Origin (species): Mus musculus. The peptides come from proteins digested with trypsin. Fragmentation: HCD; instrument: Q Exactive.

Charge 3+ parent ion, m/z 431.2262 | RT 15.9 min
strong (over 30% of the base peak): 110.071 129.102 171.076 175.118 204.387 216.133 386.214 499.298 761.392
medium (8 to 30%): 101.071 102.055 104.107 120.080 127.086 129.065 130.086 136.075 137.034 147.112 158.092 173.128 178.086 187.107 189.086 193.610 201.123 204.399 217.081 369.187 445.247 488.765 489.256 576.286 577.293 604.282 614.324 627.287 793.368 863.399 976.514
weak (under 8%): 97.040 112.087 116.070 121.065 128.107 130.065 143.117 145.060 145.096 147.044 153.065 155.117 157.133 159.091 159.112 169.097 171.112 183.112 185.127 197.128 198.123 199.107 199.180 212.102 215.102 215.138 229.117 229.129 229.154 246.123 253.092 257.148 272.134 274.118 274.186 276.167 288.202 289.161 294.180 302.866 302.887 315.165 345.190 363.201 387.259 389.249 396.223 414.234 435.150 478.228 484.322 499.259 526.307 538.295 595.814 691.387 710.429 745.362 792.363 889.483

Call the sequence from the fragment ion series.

Charge 3+ and m/z 431.2262 put the neutral mass of the precursor at 1290.657 Da.

y ladder, read from the C-terminal end, beginning with water plus a proton (19.018):
y1 175.118: +156.100 = R
y2 289.161: +114.043 = N
y3 386.214: +97.053 = P
y4 499.298: +113.084 = L/I
y5 614.324: +115.026 = D
y6 761.392: +147.068 = F
y7 889.483: +128.091 = K
y8 976.514: +87.031 = S
Difference between MH+ and the last y ion: 315.15 = an unassigned stretch

Reading from the N-terminal end, the b series starts at a proton (1.007):
b2 217.081: +216.074 = tentatively D + T, or E + S, order unknown
b? 793.368: +576.287 = an unassigned stretch

Across the two ladders, b 217.081 to the complement of y 976.514: 99.08 = V

The steps fix [216.074]VSKFDLPNR, where a mass stands for residues that they leave open. L = Leu or Ile.

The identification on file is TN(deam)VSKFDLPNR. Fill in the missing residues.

TN(deam) accounts for the 216.074 gap (calc. 216.075).
Peptide mass: 1290.657 Da (calculated).

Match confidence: 0.99
Fragment ions: y1 175.118; y3 386.214; y6 761.392; y4 499.298; y5 614.324; b2 217.081; imm(F) 120.080; a2 189.086; y8++ 488.765; y1-NH3 158.092; y3-NH3 369.187; y8 976.514; y7++ 445.247; y3++ 193.610; b7 793.368; y7 889.483; int. SKFD 478.228; y2 289.161; y10++ 595.814; y2-NH3 272.134; imm(R-NH3) 112.087; int. SKF-H2O 345.190; int. SKF 363.201; y9++ 538.295